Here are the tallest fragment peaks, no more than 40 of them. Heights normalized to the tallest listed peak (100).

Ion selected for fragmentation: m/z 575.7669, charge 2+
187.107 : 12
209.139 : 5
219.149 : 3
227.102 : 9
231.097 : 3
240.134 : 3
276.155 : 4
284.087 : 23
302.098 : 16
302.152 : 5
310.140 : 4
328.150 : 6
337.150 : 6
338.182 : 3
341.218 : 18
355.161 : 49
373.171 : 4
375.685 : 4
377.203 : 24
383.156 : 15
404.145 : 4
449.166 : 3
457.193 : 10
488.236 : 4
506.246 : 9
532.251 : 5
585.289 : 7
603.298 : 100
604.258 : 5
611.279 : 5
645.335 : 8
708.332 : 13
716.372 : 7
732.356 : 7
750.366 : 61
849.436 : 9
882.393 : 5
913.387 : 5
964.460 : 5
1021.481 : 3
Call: EGDVFPETEK
Confidence: very strong, 99%
PTMs: none | Molecular formula: C50H75N11O20 | Theoretical neutral mass: 1149.5190 Da | Share of listed intensity explained: 67% | Bond coverage: 8 of 9 | Species: Chlorobaculum tepidum | Order taken from the database: E9-K10
Peak assignments:
187.107 : 12 "?"
209.139 : 5 "?"
219.149 : 3 "?"
227.102 : 9 "int PE"
231.097 : 3 "int ET"
240.134 : 3 "?"
276.155 : 4 "y2"
284.087 : 23 "b3-H2O"
302.098 : 16 "b3"
302.152 : 5 "y5++"
310.140 : 4 "int PET-H2O"
328.150 : 6 "int PET"
337.150 : 6 "?"
338.182 : 3 "?"
341.218 : 18 "?"
355.161 : 49 "?"
373.171 : 4 "?"
375.685 : 4 "y6++"
377.203 : 24 "y3"
383.156 : 15 "b4-H2O"
404.145 : 4 "?"
449.166 : 3 "?"
457.193 : 10 "int PETE"
488.236 : 4 "y4-H2O"
506.246 : 9 "y4"
532.251 : 5 "?"
585.289 : 7 "y5-H2O"
603.298 : 100 "y5"
604.258 : 5 "?"
611.279 : 5 "?"
645.335 : 8 "?"
708.332 : 13 "?"
716.372 : 7 "?"
732.356 : 7 "y6-H2O"
750.366 : 61 "y6"
849.436 : 9 "y7"
882.393 : 5 "?"
913.387 : 5 "?"
964.460 : 5 "y8"
1021.481 : 3 "y9"

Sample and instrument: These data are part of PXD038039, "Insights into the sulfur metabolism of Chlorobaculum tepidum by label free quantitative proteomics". Organism(s): Chlorobaculum tepidum TLS. Cleaved with trypsin. The technique used to fragment the peptides was HCD.